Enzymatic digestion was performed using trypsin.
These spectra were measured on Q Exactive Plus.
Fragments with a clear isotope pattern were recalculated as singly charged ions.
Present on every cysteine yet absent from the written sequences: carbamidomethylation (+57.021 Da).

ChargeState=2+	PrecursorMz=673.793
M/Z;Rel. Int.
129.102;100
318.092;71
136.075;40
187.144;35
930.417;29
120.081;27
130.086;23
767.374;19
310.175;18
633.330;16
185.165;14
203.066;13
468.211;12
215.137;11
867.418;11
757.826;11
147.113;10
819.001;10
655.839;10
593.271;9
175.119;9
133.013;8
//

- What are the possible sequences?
  SDDVYDLASM[+15.9949]SK 0.99

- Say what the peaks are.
  * 129.102 = y1-18
* 130.086 = y1-17
* 136.075 = Y immonium
* 147.113 = y1
* 203.066 = b2
* 318.092 = b3
* 468.211 = y4
* 930.417 = y8

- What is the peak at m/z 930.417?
  The ion y8 gives the peak at m/z 930.417; it corresponds to the last 8 residues (YDLASMSK), charge 1+.

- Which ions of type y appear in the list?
  y1, y4 and y8.

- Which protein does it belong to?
  CubicO group peptidase, beta-lactamase class C family (SAMN05444388_102367, A0A1M5J3V2), residues 84 to 95.

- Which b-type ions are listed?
  b2 and b3.